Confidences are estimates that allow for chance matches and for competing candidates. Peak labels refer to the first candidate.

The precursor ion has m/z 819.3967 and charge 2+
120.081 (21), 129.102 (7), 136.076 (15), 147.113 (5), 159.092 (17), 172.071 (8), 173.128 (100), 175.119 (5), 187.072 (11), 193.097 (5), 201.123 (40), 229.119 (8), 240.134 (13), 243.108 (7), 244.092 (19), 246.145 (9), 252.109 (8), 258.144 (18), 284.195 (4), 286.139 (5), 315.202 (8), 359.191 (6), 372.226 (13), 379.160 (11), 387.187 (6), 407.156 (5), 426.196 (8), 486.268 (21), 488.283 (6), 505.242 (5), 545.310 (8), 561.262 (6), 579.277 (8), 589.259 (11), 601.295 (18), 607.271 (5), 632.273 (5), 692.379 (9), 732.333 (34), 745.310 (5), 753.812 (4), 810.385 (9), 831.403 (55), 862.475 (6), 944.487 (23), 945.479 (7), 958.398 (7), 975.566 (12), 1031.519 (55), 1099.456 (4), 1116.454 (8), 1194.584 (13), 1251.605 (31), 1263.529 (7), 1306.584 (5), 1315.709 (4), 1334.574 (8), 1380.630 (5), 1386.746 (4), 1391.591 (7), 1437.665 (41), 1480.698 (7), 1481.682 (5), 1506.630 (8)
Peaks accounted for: {"147.113": "y1+ +K", "315.202": "y3+ +PA", "372.226": "y4+ +G", "486.268": "y5+ +N", "601.295": "y6+ +D", "732.333": "y7+ +M", "831.403": "y8+ +V", "944.487": "y9+ +I", "1031.519": "y10+ +S", "1194.584": "y11+ +Y", "1251.605": "y12+ +G", "1437.665": "y14+ +GE", "201.123": "b2+ +TV", "258.144": "b3+ +G", "387.187": "b4+ +E", "607.271": "b6+ +GY", "129.102": "y1-H2O+", "240.134": "b3-H2O+", "426.196": "b5-H2O+", "589.259": "b6-H2O+", "173.128": "a2+", "359.191": "a4+", "579.277": "a6+", "810.385": "prec-H2O++", "172.071": "internal NG", "187.072": "internal GE", "244.092": "internal GEG", "286.139": "internal VGE", "407.156": "internal GEGY", "136.076": "immonium Y"}
Possible peptides:
#1 TVGEGYSIVMDNGPAK (confident, 99%)
Elemental formula: C70H112N18O25S; Monoisotopic mass: 1636.7767 Da; Explained intensity: 71%; Backbone bonds with an ion: 13 of 15

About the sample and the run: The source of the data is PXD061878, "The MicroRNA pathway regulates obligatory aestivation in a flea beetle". In terms of species, the sample is from Psylliodes chrysocephalus. The sample: material: whole body, adult females (pool of 4). Digestion protease: trypsin. For these measurements the instrument was Q Exactive and fragmentation was done by HCD.